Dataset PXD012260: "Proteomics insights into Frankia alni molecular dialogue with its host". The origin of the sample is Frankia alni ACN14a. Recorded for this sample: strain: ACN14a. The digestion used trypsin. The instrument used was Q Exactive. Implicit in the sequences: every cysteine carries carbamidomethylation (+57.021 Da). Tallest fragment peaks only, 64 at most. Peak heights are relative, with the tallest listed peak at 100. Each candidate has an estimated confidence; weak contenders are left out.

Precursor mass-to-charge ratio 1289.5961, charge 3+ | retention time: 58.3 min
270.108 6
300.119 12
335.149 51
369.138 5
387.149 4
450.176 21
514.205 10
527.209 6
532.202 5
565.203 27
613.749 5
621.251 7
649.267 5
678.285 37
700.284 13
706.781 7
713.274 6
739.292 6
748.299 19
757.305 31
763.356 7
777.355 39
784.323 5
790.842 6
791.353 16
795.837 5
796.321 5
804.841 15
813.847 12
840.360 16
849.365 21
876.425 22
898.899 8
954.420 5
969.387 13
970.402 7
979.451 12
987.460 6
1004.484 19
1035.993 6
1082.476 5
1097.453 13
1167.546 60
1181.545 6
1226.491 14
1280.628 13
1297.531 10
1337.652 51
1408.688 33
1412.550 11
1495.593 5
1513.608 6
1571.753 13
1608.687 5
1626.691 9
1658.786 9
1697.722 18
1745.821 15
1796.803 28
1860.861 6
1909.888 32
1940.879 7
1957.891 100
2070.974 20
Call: TSGHMWGPDGAEADTLAVLPDSSYAGIYQVVIDDCR (prob. 99%)
Molecular formula: C167H252N44O58S2
Calculated monoisotopic mass: 3865.7564 Da
Share of listed intensity explained: 91%
Bonds covered: 27 of 35
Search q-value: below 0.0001
From protein: Isocitrate dehydrogenase [NADP] (icd, Q0RKL6)
Measured neutral mass: 3865.766 Da
Stretches of unproven order: T1-M5, P8-D9, G10-A11, P20-D21, C35-R36
Explained peaks: 1957.89: y17, 1167.55: y9, 335.15: y2, 1337.65: y11, 777.36: y6, 678.29: y5, 1408.69: y12, 1909.89: b19, 757.31: b7, 1796.80: b18, 565.20: y4, 876.43: y7, 849.37: b17++, 450.18: y3, 2070.97: y18, 748.30: b15-H2O++, 1004.48: y8, 1697.72: b17, 840.36: b17-H2O++, 1745.82: y15, 804.84: b16-H2O++, 1226.49: b12, 1571.75: y13, 1280.63: y10, 1097.45: b11, 969.39: b9, 700.28: b6, 979.45: y17++, 813.85: b16++, 300.12: PDS internal, 1412.55: b14, 1297.53: b13, 514.21: b5, 1658.79: y14, 1626.69: b16, 898.90: b18++, 706.78: b14++, 621.25: PDSSYA internal, 1940.88: y17-NH3, 739.29: b7-H2O, 1035.99: y18++, 1513.61: b15, 270.11: GPD internal, 987.46: y8-NH3, 649.27: b13++, 613.75: b12++, 1495.59: b15-H2O, 1608.69: b16-H2O, 387.15: AEAD internal